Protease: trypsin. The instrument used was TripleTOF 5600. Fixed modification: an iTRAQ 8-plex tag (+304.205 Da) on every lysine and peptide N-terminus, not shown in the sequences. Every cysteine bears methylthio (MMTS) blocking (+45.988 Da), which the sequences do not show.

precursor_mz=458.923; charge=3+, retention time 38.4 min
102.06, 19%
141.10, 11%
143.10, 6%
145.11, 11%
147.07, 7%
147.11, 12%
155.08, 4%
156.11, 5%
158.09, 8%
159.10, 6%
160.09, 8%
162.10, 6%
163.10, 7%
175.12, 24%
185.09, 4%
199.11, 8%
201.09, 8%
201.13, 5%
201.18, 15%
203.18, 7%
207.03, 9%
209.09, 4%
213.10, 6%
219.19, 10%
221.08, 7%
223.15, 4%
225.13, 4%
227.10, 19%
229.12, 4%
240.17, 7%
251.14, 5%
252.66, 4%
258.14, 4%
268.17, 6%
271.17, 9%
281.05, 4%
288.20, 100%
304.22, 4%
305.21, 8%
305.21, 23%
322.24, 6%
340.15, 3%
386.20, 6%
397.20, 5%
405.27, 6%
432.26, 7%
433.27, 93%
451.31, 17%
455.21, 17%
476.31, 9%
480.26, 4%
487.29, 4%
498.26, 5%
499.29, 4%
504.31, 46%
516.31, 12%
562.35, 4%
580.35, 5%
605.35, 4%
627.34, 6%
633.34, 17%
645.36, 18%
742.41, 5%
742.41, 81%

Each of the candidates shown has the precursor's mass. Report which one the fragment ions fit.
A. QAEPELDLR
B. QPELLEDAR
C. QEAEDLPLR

Answer A: QAEPELDLR. Matched b and y ion counts: 8 for A, 2 for B and 5 for C.

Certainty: almost certain
Fragment matches: 102.06: immonium E, 175.12: y1, 199.11: int. EP-CO, 201.09: int. AE, 209.09: int. EP-H2O, 227.10: int. EP, 271.17: y2-NH3, 288.20: y2, 305.21: whole tag, 386.20: y3-NH3, 405.27: a1, 433.27: b1, 455.21: int. PELD, 476.31: a2, 487.29: b2-NH3, 499.29: y4-NH3, 504.31: b2, 516.31: y4, 605.35: a3, 627.34: y5-H2O, 633.34: b3, 645.36: y5, 742.41: y6